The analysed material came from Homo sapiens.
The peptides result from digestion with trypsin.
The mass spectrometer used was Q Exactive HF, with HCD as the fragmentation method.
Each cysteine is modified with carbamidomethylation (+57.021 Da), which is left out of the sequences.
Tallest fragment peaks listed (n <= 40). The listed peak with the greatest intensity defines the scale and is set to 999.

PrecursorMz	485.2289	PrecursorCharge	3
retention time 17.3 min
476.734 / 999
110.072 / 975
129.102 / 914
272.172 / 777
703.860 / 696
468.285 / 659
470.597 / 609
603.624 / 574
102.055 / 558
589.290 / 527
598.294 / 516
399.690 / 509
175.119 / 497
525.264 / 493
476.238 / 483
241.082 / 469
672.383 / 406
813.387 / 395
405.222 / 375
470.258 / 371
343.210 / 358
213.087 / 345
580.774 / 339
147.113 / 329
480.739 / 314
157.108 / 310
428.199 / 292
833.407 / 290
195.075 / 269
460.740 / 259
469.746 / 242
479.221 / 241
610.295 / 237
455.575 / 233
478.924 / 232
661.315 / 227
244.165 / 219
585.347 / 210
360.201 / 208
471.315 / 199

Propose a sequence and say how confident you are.
EEEQEHSNKAPR, 99%

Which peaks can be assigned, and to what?
a1 = 102.055; immonium H = 110.072; y1-H2O = 157.108; y1 = 175.119; b2-H2O = 241.082; y2 = 272.172; y3 = 343.210; y7²⁺ = 405.222; y8-H2O²⁺ = 460.740; y8²⁺ = 469.746; precursor-H2O³⁺ = 479.221; y9-NH3²⁺ = 525.264; y5 = 585.347; y10-H2O²⁺ = 589.290; y10²⁺ = 598.294; y6 = 672.383